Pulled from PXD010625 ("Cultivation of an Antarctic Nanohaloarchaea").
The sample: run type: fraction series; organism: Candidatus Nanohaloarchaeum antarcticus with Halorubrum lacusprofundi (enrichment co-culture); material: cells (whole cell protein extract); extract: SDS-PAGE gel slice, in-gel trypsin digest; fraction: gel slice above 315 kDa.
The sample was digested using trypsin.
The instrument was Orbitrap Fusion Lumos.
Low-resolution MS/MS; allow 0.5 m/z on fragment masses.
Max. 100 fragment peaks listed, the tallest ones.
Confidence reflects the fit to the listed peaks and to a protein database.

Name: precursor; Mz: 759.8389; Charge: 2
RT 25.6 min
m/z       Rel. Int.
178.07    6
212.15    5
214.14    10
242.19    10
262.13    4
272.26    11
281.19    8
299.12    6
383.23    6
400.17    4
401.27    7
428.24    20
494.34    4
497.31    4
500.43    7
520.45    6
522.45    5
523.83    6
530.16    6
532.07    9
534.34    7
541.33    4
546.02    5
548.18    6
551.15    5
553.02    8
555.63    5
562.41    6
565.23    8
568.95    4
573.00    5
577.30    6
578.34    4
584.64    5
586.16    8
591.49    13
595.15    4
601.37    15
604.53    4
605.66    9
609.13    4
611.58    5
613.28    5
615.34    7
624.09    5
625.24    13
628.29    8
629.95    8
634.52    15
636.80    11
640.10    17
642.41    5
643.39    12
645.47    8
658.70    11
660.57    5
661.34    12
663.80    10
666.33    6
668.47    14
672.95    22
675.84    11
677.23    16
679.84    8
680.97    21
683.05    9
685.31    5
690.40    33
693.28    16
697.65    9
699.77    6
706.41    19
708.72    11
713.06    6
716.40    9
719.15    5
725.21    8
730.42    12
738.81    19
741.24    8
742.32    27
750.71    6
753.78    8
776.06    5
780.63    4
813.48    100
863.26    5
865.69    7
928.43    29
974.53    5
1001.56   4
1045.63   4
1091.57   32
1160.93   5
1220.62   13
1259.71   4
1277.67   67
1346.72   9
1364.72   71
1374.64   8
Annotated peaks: 272.26 -> y2; 401.27 -> y3; 500.43 -> y4; 601.37 -> y5; 716.40 -> y6; 813.48 -> y7; 928.43 -> y8; 1091.57 -> y9; 1220.62 -> y10; 1277.67 -> y11; 1364.72 -> y12; 683.05 -> y12^2; 242.19 -> b2; 299.12 -> b3; 428.24 -> b4; 706.41 -> b6; 383.23 -> y3-H2O; 1259.71 -> y11-H2O; 1346.72 -> y12-H2O; 281.19 -> b3-H2O; 214.14 -> a2; 400.17 -> a4
Rank 1: (cam)-PSGEYDPDTVEPR, probability 80%; alternatively something unlisted, probability 20%
Observed mass: 1517.663 Da